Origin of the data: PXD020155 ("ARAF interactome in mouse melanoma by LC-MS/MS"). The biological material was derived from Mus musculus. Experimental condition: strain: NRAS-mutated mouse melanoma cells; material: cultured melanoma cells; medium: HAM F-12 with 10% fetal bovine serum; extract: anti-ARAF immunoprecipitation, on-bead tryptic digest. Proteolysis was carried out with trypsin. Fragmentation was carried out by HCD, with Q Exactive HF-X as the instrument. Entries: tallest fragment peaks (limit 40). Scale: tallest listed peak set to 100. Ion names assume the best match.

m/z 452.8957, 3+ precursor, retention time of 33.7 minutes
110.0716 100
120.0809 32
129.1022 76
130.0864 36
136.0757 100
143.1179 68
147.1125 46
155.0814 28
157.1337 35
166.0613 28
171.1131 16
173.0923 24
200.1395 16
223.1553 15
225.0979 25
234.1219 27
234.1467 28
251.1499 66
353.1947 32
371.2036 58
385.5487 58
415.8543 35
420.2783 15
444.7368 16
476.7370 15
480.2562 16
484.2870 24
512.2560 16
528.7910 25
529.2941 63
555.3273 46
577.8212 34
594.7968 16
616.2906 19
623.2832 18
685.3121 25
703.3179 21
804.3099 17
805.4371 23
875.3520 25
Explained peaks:
147.1125 → y1 +K
234.1467 → y2 +S
805.4371 → y7
476.7370 → y8(2+) +M[Oxidation]
512.2560 → y9(2+) +A
171.1131 → b2 +GI
129.1022 → y1-18
130.0864 → y1-17
444.7368 → y8-64(2+)
480.2562 → y9-64(2+)
143.1179 → a2
120.0809 → immonium F
136.0757 → immonium Y
Leading candidate: GIYAM[Oxidation]GFNRPSK
Confidence: 0.99
Elemental formula: C60H93N17O17S
Calculated mass: 1355.6656 Da
Explained intensity: 35%
Bond coverage: 6 of 11
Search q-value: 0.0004
Protein match: ATP-dependent RNA helicase DDX25 (Ddx25, Q9QY15)
Location: 112-123
Measured neutral mass: 1355.665 Da
Order taken from the database: G1-I2, G6-P10